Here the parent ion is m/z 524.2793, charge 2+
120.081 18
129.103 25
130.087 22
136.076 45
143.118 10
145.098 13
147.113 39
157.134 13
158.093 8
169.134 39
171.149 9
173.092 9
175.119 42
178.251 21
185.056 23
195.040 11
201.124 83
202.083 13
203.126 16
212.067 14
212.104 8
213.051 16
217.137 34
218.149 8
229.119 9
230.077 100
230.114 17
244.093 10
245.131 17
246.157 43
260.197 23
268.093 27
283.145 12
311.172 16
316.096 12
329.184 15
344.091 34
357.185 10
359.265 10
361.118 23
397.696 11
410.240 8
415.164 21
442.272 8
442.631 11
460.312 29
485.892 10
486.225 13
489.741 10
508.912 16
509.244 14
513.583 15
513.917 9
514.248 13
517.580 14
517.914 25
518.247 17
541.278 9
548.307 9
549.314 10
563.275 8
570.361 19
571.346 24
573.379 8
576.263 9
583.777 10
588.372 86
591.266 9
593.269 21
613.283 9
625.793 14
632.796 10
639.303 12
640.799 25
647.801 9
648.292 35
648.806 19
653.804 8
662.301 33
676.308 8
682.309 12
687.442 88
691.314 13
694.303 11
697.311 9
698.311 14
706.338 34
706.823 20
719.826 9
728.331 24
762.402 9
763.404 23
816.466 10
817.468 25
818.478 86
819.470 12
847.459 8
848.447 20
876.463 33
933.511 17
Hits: {"DNMVQTVIK": "firm, 99%"}
Mods: none | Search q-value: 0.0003 | Protein match: D-xylose-binding periplasmic protein (Moth_2022, Q2RGX1) | Protein positions: 336-344 | Measured neutral mass: 1046.544 Da | Stretches of unproven order: D1-N2
Peaks accounted for:
- 129.103: y1-18
- 130.087: y1-17
- 147.113: y1
- 202.083: a2
- 212.067: b2-18
- 213.051: b2-17
- 230.077: b2
- 260.197: y2
- 311.172: internal VQT-18
- 329.184: internal VQT
- 344.091: b3-17
- 359.265: y3
- 361.118: b3
- 460.312: y4
- 570.361: y5-18
- 571.346: y5-17
- 588.372: y5
- 687.442: y6
- 818.478: y7

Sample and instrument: The analysed material came from Moorella thermoacetica ATCC 39073. Peptides were produced with trypsin as the protease. Mass spectrometer: Orbitrap Fusion Lumos. Fragmentation method: HCD.